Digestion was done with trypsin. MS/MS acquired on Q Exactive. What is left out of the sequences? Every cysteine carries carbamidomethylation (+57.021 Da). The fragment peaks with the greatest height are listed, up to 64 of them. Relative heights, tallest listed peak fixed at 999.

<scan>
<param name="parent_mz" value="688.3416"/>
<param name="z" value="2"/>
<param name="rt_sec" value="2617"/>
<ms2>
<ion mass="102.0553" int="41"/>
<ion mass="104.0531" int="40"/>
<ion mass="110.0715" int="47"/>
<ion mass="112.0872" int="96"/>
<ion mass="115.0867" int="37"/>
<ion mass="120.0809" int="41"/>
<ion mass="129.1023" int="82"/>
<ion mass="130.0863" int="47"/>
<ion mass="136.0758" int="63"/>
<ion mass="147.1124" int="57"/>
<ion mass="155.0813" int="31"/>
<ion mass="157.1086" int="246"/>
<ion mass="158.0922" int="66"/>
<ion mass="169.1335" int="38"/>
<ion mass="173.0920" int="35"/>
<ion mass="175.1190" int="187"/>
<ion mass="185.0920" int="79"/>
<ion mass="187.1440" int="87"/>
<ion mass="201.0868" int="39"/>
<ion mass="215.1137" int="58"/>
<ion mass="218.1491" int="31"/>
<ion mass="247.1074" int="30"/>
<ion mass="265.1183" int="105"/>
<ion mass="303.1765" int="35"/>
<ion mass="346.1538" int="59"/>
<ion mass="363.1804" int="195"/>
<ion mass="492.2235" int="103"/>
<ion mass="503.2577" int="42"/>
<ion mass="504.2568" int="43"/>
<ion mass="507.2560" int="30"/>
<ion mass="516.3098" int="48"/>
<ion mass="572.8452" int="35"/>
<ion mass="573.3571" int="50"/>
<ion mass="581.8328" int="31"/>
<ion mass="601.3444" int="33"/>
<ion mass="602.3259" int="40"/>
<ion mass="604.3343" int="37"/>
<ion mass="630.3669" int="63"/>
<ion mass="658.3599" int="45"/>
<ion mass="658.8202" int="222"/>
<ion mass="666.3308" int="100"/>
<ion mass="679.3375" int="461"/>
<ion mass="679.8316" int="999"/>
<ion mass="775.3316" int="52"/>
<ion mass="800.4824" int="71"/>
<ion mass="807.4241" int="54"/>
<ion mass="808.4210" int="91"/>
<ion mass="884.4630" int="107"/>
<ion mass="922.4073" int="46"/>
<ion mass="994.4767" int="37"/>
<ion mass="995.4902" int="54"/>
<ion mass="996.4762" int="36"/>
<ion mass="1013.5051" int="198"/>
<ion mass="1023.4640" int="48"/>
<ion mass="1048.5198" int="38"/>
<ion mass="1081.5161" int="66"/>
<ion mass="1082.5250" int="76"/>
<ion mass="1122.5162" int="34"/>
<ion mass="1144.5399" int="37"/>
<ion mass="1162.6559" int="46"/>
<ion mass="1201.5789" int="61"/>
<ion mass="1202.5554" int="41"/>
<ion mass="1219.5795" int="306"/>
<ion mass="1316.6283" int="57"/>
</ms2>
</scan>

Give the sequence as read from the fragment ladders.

The neutral mass is 1374.669 Da for the 2+ precursor at m/z 688.3416.

From the C-terminus, the y series, with water plus one proton (19.018) as its origin:
y1 175.1190: +156.1012 = R
y3 363.1804: +188.0614 = possibly G + M, or S + T (order not shown)
y4 492.2235: +129.0431 = E
y? 775.3316: +283.1081 = an unassigned stretch
y? 922.4073: +147.0757 = F
y? 1023.4640: +101.0567 = T
y? 1122.5162: +99.0522 = V
y? 1219.5795: +97.0633 = P
Subtracting the last y ion from MH+: 156.10 = R

b ladder (N-terminus first), start = proton (1.007):
b? 601.3444: +600.3371 = an unassigned stretch
b? 658.3599: +57.0155 = G
b? 884.4630: +226.1031 = possibly E + P (order not shown)
b? 1013.5051: +129.0421 = E
b? 1144.5399: +131.0348 = M
b? 1201.5789: +57.0390 = G
Last b ion to whole peptide (MH+, less water): 156.09 = R

Sequence with mass gaps: RPVTFG<226.1031>EMGR.

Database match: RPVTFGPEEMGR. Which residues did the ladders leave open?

PE accounts for the 226.1031 gap (calc. 226.095).
The peptide's calculated mass is 1374.671 Da.

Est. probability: 99%
Peak annotations:
102.0553  E immonium
104.0531  M immonium
112.0872  R-NH3 immonium
120.0809  F immonium
155.0813  int(GP)
157.1086  y1-H2O+
158.0922  y1-NH3+
175.1190  y1+
215.1137  y2-NH3+
346.1538  y3-NH3+
363.1804  y3+
492.2235  y4+
507.2560  b9++
601.3444  b5+
658.3599  b6+
679.3375  prec-H2O++
679.8316  prec-NH3++
775.3316  y7+
884.4630  b8+
922.4073  y8+
995.4902  b9-H2O+
996.4762  b9-NH3+
1013.5051  b9+
1023.4640  y9+
1122.5162  y10+
1144.5399  b10+
1201.5789  b11+
1202.5554  y11-NH3+
1219.5795  y11+